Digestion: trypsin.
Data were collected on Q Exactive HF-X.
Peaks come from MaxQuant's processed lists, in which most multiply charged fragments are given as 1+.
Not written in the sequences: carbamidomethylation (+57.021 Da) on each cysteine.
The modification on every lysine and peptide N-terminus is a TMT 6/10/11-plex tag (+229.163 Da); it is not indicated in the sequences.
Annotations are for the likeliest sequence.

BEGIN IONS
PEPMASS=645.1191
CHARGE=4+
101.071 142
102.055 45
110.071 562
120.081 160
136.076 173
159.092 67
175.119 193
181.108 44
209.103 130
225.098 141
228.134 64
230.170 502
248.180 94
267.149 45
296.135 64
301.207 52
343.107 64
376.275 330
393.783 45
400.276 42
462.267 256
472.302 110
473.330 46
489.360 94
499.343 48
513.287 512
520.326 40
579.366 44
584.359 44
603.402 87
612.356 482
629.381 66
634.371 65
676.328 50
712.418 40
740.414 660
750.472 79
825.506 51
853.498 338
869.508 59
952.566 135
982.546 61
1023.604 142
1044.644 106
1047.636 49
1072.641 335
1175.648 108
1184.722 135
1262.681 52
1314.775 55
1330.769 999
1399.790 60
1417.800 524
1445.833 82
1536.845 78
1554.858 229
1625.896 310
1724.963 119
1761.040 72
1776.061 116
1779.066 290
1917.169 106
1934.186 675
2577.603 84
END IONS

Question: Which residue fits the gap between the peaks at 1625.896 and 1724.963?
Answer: That is a gap of 99.067, so it matches valine (V) (residue mass 99.068).

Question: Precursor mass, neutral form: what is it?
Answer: 2576.447 Da, i.e. (m/z − 1.00728) × 4.

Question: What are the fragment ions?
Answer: y1 = 175.12, y4 = 462.27, y7 = 1047.64, y9 = 1330.77, y10 = 1417.80, y11 = 1554.86, y12 = 1625.90, y13 = 1724.96, b3 = 513.29, b4 = 612.36, b5 = 740.41, b6 = 853.50, b7 = 952.57, b8 = 1023.60, y10-H2O = 1399.79, y11-H2O = 1536.85, a4 = 584.36, a5 = 712.42, a6 = 825.51, internal AH-CO = 181.11, internal AH = 209.10, internal HS = 225.10, internal VQ = 228.13, internal AHS = 296.14, internal PWLKD = 869.51, immonium Q = 101.07, immonium E = 102.06, immonium H = 110.07, immonium W = 159.09, whole tag = 230.17

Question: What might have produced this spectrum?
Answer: GPEVQLVAHSPWLKDSLSR
Chance of being right: 99%